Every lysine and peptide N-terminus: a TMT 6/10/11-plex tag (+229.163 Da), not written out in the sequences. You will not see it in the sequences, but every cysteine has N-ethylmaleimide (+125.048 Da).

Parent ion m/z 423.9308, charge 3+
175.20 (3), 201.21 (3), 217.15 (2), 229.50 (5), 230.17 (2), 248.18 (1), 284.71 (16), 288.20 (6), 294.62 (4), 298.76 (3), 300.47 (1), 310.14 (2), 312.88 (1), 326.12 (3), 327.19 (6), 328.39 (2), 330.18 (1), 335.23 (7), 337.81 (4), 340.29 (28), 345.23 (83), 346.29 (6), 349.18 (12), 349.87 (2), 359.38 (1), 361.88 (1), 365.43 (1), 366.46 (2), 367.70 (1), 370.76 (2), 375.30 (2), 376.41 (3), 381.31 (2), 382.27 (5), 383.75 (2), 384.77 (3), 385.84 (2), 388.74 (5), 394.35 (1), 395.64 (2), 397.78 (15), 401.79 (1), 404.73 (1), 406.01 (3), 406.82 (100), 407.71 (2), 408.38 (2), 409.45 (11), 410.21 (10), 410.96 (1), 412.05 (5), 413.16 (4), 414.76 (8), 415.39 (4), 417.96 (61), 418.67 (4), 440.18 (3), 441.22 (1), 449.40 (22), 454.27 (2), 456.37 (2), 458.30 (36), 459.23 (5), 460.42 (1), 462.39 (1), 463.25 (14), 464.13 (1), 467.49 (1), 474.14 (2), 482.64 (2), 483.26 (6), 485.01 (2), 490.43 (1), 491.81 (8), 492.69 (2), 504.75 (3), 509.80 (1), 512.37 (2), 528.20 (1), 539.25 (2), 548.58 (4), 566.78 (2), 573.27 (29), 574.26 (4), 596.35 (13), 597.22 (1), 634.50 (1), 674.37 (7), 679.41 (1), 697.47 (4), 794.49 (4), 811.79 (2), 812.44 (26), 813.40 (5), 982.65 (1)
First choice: GPVLESIVAR
Probability: 99%
Mods: only the fixed ones | Calculated monoisotopic mass: 1268.7655 Da | Mass error: +4.0 ppm | Bond coverage: 5 of 9 | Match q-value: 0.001 | Source protein: Activating signal cointegrator 1 complex subunit 3 (Ascc3, E9PZJ8) | Residues: 622-631
Explained peaks:
- y1, 175.20
- y3, 345.23
- y4, 458.30
- y6, 674.37
- y6^2+, 337.81
- b3, 483.26
- b4, 596.35
- b6, 812.44
- b6^2+, 406.82
- b7^2+, 463.25
- y3-H2O, 327.19
- b6-H2O, 794.49
- b6-H2O^2+, 397.78
- b7-H2O^2+, 454.27
- precursor-H2O^3+, 417.96
- y4 M+1, 459.23
- b4 M+1, 597.22
- b6 M+1, 813.40

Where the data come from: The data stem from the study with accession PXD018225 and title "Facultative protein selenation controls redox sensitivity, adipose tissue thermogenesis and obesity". The origin of the sample is Mus musculus. Digestion of the proteins employed trypsin. Instrument = LTQ Orbitrap Velos; fragmentation = CID. The fragment scans are low resolution (about ±0.5 m/z).